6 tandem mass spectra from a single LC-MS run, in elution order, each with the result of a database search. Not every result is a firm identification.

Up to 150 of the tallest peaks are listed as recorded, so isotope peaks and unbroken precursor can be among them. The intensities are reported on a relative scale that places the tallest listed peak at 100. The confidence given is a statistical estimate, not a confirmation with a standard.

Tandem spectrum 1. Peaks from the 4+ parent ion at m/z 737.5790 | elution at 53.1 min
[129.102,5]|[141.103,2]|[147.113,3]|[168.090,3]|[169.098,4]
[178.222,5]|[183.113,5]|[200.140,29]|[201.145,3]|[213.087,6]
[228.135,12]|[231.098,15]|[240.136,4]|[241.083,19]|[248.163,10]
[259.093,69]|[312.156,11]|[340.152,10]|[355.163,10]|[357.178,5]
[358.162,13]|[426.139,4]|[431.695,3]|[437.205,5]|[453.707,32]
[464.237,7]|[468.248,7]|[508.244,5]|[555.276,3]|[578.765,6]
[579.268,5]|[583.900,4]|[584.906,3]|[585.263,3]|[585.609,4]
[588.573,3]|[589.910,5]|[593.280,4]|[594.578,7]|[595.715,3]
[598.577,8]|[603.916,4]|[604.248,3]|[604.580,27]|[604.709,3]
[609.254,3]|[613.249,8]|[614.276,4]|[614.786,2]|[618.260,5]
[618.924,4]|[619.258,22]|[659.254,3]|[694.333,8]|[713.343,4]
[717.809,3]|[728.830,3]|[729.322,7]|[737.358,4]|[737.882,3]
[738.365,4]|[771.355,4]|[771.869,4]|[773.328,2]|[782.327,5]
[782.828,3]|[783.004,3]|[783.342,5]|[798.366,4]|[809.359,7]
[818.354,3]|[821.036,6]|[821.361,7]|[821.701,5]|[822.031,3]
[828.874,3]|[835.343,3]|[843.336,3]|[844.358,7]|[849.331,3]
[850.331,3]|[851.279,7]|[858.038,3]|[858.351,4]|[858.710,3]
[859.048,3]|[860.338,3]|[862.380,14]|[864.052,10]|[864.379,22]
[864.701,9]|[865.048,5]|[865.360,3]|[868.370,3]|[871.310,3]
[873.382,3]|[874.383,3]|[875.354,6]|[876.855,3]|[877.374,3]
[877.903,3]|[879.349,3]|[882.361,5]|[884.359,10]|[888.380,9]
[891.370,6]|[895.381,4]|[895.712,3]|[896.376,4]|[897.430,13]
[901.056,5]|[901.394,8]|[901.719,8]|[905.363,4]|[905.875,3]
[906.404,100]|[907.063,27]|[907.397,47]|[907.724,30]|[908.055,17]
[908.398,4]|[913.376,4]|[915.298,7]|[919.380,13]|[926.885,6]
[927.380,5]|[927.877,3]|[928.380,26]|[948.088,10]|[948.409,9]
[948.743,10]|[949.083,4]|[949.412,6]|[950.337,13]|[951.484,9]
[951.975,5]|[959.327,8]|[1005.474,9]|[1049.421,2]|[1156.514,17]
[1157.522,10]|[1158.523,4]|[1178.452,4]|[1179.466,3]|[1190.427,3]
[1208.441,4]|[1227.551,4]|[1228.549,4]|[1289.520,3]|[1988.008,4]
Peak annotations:
y1-18	129.102
y1	147.113
a2	200.140
a2 M+1	201.145
b2	228.135
b3-17	340.152
b3	357.178
y9^2+	578.765
y9^2+ M+1	579.268
y15^3+	585.263
y10^2+	614.276
y6	713.343
y13^2+	771.355
y19^3+	783.004
y19^3+ M+1	783.342
y20^3+	821.036
y14^2+	828.874
y21^3+	864.052
y21^3+ M+1	864.379
y7	873.382
y7 M+1	874.383
b7-18	905.363
y22^3+	907.063
y22^3+ M+1	907.397
y22^3+ M+2	907.724
y22^3+ M+3	908.055
y9	1156.514
y9 M+1	1157.522
y9 M+2	1158.523
y10	1227.551
y10 M+1	1228.549
Best match: NLEENYC[+57.0215]RNPN[+0.9840]GEKAPWC[+57.0215]YTTNSK picked at isotope +1, 65% or NLEEN[+0.9840]YC[+57.0215]RNPNGEKAPWC[+57.0215]YTTNSK picked at isotope +1, 10% or NLEENYC[+57.0215]RN[+0.9840]PNGEKAPWC[+57.0215]YTTNSK picked at isotope +1, 10%

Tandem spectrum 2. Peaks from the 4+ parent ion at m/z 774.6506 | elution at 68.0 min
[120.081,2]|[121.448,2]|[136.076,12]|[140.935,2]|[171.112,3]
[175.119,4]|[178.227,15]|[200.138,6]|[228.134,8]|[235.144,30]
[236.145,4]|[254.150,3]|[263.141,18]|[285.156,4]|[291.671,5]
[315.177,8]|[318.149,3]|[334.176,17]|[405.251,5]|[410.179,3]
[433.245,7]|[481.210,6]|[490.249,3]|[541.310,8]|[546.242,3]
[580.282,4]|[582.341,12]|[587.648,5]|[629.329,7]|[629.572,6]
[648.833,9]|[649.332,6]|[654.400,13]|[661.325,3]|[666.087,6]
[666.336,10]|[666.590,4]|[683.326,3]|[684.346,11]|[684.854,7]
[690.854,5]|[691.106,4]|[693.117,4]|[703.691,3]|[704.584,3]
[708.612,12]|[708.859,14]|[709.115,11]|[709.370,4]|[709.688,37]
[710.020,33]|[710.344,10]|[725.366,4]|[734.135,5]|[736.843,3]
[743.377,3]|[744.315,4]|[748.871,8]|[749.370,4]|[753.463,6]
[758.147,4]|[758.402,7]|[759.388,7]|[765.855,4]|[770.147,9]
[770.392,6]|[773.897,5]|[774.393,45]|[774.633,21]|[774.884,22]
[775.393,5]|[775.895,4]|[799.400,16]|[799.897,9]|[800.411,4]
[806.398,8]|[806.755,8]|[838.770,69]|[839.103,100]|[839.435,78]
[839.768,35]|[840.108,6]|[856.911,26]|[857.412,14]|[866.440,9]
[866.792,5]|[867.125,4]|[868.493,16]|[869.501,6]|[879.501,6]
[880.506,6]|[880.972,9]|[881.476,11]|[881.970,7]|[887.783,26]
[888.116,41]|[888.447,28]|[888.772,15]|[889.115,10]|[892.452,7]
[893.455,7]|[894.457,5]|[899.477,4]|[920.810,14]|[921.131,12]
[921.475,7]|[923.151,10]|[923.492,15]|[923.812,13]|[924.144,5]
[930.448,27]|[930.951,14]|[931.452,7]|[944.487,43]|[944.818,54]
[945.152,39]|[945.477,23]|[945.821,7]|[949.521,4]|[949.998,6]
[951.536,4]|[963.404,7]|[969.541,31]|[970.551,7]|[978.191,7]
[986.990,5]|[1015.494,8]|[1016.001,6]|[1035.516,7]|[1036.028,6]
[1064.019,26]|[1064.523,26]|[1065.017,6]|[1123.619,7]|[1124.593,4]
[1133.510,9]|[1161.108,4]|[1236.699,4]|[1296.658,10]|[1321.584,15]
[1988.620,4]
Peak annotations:
imm Y	136.076
y1	175.119
a2	235.144
a2 M+1	236.145
b2	263.141
y6^2+	315.177
internal-AVM[+15.9949]	318.149
b3	334.176
a4	405.251
b4	433.245
b5	580.282
y17^3+	587.648
y26^4+	690.854
y26^4+ M+1	691.106
y27^4+	708.612
y27^4+ M+1	708.859
y27^4+ M+2	709.115
y27^4+ M+3	709.370
y14^2+	725.366
precursor-64^4+	758.147
precursor-64^4+ M+1	758.402
y24^3+	838.770
y24^3+ M+1	839.103
y24^3+ M+2	839.435
y24^3+ M+3	839.768
y17^2+	880.972
y17^2+ M+1	881.476
y17^2+ M+2	881.970
y25^3+	887.783
y25^3+ M+1	888.116
y25^3+ M+2	888.447
b25^3+	893.455
y26^3+	920.810
y27^3+	944.487
y27^3+ M+1	944.818
y27^3+ M+2	945.152
y20^2+	1035.516
Best match: YVAVM[+15.9949]PPHIGDHPLTGAYTVTLDGRGPSR picked at isotope +2, 90%
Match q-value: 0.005

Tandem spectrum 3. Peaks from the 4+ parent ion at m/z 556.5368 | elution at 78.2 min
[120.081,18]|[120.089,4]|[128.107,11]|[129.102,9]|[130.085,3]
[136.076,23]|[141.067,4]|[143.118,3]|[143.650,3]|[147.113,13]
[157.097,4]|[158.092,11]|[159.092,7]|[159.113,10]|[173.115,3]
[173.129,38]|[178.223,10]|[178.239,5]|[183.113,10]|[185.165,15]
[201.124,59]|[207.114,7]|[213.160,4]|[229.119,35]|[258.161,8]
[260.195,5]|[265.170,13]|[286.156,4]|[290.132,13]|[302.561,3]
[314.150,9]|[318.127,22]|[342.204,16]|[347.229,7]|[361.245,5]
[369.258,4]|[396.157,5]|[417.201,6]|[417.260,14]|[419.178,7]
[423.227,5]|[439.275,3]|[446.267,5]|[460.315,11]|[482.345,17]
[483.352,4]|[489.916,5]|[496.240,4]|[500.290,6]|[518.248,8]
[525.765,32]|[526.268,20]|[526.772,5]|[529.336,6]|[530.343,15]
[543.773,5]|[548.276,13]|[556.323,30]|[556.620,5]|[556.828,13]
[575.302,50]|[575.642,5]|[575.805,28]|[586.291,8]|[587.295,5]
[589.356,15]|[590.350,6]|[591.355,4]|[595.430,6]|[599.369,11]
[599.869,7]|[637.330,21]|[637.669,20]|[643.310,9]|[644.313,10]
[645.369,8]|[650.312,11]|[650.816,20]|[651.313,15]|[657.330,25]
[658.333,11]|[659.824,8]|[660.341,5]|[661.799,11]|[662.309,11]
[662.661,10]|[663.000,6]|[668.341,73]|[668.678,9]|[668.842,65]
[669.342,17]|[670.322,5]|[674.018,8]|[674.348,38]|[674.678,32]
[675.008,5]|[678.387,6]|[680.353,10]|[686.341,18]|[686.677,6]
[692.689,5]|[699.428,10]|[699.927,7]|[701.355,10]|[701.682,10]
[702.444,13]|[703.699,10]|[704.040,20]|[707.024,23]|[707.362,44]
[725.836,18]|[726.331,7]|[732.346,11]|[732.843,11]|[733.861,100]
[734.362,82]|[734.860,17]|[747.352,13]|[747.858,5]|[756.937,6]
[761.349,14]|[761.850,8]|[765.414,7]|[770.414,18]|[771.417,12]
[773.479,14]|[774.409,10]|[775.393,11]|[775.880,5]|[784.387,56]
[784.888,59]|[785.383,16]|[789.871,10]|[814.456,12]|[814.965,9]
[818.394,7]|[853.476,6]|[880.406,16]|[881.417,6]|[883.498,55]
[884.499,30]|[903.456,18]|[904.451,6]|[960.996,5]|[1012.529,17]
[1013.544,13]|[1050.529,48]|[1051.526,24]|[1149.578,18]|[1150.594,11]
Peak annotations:
y1-18	129.102
y1-17	130.085
y1	147.113
a2	158.092
y2	260.195
a3	286.156
b3	314.150
y3	347.229
y4	460.315
y5	589.356
y17^3+	637.330
y17^3+ M+1	637.669
b12^2+	661.799
y6	702.444
y19^3+	703.699
b13^2+	725.836
b13^2+ M+1	726.331
b14^2+	761.349
b14^2+ M+1	761.850
y7	773.479
Best match: NAQGEEKEILTAQALELSLK with a calcium ion in place of two protons (+37.947 Da); the site is not settled, 40% or something else, 60%

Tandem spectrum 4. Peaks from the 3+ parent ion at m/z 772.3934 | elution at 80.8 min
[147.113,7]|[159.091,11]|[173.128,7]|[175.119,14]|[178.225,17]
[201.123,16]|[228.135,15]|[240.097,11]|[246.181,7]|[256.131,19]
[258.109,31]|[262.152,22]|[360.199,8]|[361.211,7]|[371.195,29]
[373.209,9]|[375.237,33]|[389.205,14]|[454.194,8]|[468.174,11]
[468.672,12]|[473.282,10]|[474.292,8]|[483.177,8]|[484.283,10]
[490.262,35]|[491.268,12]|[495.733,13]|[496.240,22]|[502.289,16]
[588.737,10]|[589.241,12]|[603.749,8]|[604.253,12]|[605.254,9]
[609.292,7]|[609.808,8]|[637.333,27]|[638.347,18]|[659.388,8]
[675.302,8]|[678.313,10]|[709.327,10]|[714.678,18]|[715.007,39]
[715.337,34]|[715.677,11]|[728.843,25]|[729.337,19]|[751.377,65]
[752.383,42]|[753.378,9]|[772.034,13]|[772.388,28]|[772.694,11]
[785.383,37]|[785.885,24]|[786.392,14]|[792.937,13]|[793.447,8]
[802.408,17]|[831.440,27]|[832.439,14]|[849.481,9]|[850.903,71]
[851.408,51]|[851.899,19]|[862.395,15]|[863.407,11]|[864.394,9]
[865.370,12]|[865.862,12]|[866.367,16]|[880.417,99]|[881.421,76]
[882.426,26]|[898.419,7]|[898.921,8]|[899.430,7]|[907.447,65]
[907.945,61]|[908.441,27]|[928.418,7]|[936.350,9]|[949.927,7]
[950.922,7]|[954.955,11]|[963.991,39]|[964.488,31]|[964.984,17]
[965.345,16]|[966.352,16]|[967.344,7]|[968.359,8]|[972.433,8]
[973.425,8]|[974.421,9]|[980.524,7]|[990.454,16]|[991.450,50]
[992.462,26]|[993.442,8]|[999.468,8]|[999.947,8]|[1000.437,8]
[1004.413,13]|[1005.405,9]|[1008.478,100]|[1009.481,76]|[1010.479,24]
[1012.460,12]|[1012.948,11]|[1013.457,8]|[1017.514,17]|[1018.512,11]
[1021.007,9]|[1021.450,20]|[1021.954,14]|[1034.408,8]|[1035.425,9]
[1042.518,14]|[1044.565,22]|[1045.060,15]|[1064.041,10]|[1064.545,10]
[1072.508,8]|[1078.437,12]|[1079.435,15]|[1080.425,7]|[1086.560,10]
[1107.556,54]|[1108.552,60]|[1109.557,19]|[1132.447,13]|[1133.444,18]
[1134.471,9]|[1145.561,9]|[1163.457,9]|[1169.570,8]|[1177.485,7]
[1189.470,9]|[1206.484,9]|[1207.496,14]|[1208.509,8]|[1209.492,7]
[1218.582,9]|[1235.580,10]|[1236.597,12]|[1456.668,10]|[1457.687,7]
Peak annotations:
y1	147.113
b3-18	258.109
a4	361.211
b4-18	371.195
y3	373.209
b4	389.205
a5	474.292
b5-18	484.283
b5	502.289
y13^2+	678.313
y14^2+	728.843
precursor^3+	772.388
y15^2+	785.383
y15^2+ M+1	785.885
y15^2+ M+2	786.392
y7	802.408
y16^2+	850.903
y16^2+ M+1	851.408
y17^2+	907.447
y17^2+ M+1	907.945
y17^2+ M+2	908.441
y18^2+	963.991
y18^2+ M+1	964.488
y18^2+ M+2	964.984
y20^2+	1064.041
y20^2+ M+1	1064.545
y10	1086.560
y14	1456.668
Best match: STSIIIMLTD[-18.0106]GDANVGESRPEK, 40% or STSIIIMLTDGD[-18.0106]ANVGESRPEK, 40% or STSIIIMLT[-18.0106]DGDANVGESRPEK, 5%

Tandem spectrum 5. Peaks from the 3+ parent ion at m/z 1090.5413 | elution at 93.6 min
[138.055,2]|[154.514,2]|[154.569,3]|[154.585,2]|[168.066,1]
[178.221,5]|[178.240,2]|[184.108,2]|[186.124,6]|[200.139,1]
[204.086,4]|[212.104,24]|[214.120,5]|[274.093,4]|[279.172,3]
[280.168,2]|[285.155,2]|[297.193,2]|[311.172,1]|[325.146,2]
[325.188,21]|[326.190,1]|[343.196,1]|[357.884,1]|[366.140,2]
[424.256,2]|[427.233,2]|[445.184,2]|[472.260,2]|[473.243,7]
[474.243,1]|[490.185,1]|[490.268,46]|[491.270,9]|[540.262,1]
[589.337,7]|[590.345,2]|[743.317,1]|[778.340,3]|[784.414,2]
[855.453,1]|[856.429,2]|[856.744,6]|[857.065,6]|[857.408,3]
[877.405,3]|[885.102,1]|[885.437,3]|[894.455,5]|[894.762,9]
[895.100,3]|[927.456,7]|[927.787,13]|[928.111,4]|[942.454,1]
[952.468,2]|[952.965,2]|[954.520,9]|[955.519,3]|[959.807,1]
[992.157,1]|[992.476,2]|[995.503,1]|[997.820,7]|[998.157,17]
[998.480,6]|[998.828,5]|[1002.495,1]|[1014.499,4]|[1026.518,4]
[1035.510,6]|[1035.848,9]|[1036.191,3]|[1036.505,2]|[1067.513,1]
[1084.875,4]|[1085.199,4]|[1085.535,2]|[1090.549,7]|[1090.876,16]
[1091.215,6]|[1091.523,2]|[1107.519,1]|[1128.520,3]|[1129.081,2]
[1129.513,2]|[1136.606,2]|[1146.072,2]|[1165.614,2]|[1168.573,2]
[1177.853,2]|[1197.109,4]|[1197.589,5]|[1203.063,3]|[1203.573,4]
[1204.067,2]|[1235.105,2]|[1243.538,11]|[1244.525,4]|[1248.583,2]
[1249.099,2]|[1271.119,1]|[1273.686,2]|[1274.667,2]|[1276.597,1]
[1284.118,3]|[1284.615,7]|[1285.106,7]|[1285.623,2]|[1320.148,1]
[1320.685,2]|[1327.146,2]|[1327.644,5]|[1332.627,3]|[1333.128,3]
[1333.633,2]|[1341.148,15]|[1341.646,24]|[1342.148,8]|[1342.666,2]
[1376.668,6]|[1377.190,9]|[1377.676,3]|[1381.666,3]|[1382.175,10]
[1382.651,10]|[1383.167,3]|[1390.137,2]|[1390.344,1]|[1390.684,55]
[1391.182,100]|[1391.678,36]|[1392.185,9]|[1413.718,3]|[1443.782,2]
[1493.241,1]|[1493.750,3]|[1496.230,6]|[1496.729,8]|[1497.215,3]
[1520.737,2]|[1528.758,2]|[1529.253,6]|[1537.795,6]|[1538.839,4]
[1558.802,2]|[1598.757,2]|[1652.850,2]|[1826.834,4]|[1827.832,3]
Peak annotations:
internal-PN-28	184.108
a2	186.124
internal-PN	212.104
b2	214.120
y2	279.172
b3	285.155
internal-VPN	311.172
internal-PNL	325.188
internal-PNL M+1	326.190
internal-IVPN	424.256
b4	445.184
y4-18	472.260
y4-17	473.243
y4-17 M+1	474.243
y4	490.268
y4 M+1	491.270
y5	589.337
y5 M+1	590.345
b13^2+	743.317
b6	778.340
b7	877.405
b19^2+	1067.513
precursor-17^3+	1084.875
precursor^3+	1090.549
precursor^3+ M+1	1090.876
precursor^3+ M+2	1091.215
b9	1128.520
y9	1136.606
y21^2+	1197.109
b21^2+	1203.063
b21^2+ M+1	1203.573
b21^2+ M+2	1204.067
b10	1243.538
y10	1273.686
b22^2+	1284.615
b22^2+ M+1	1285.106
b23-17^2+	1332.627
b23-17^2+ M+1	1333.128
b23-17^2+ M+2	1333.633
b23^2+	1341.148
b23^2+ M+1	1341.646
b23^2+ M+2	1342.148
b24-18^2+	1381.666
b24-17^2+	1382.175
b24^2+	1390.684
b24^2+ M+1	1391.182
b24^2+ M+2	1391.678
b24^2+ M+3	1392.185
y12	1443.782
y25^2+	1493.241
y25^2+ M+1	1493.750
b26^2+	1496.230
b26^2+ M+1	1496.729
y26^2+	1528.758
y26^2+ M+1	1529.253
y13	1558.802
b16	1826.834
b16 M+1	1827.832
Best match: NVAC[+57.0215]WFVHNN[+0.9840]GQGLIDGIHRDYIVPNLF, 95%
Precursor error: +4.4 ppm; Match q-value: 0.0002

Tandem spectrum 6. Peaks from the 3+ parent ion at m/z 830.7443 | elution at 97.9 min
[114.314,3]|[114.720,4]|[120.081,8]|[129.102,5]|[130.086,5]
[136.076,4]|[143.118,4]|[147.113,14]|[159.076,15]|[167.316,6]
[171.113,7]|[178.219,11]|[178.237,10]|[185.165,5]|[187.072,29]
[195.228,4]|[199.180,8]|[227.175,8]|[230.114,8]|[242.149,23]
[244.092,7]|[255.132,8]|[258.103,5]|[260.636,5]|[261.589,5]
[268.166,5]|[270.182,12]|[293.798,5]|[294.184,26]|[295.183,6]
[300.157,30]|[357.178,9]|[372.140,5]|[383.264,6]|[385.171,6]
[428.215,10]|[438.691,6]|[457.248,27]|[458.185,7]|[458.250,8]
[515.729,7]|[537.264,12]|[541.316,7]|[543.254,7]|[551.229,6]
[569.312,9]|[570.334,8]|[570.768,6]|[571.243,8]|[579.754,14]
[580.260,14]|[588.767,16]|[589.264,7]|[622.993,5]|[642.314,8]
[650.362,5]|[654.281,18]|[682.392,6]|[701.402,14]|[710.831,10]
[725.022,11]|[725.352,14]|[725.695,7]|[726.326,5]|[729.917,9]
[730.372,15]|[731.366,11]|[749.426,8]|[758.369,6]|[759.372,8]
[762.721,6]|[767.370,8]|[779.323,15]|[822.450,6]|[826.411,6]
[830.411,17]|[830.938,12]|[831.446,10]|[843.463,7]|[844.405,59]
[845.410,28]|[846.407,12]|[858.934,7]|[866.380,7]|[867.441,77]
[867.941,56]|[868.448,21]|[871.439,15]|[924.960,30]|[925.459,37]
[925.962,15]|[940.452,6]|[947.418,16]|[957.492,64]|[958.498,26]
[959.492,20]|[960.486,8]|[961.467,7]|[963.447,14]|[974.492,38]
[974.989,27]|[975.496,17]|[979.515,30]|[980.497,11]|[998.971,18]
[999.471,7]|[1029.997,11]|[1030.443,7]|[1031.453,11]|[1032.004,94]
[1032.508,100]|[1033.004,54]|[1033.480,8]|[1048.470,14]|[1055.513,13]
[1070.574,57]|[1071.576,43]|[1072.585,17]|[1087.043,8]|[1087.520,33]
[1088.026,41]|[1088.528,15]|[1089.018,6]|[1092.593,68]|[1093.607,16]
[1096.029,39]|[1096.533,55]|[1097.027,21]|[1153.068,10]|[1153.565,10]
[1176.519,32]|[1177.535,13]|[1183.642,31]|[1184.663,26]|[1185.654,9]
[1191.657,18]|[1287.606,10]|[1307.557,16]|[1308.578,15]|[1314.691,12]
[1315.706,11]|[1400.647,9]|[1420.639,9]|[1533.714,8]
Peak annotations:
imm F	120.081
y1-18	129.102
y1-17	130.086
imm Y	136.076
y1	147.113
a2	159.076
b2	187.072
internal-LL-28	199.180
internal-LL	227.175
internal-TQ	230.114
internal-LQ	242.149
internal-QD	244.092
y2	294.184
b3	300.157
y5-17^2+	357.178
b4	428.215
y3	457.248
y3 M+1	458.250
b5	543.254
internal-NC[+57.0215]LY	551.229
y4	570.334
b6	642.314
y5	730.372
b7	779.323
y6	844.405
y6 M+1	845.410
y6 M+2	846.407
y15^2+	924.960
y15^2+ M+1	925.459
y15^2+ M+2	925.962
y7-17	940.452
b9	947.418
y7	957.492
y7 M+1	958.498
y16^2+	974.492
y16^2+ M+1	974.989
y16^2+ M+2	975.496
b10-18	1030.443
b10-17	1031.453
y17^2+	1032.004
y17^2+ M+1	1032.508
y17^2+ M+2	1033.004
b10	1048.470
y8	1070.574
y8 M+1	1071.576
y8 M+2	1072.585
y18-18^2+	1087.043
y18-17^2+	1087.520
y18-17^2+ M+1	1088.026
y18-17^2+ M+2	1088.528
y18^2+	1096.029
y18^2+ M+1	1096.533
y18^2+ M+2	1097.027
b11	1176.519
y9	1183.642
b12	1307.557
y10	1314.691
y10 M+1	1315.706
b13	1420.639
b14	1533.714
Best match: DALQDVDPATQMLLLNC[+57.0215]LYFK with a sodium ion in place of a proton (+21.982 Da) (unlocalised), 90%

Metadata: The sample was digested using trypsin. Acquisition details: instrument Orbitrap Fusion Lumos, fragmentation HCD.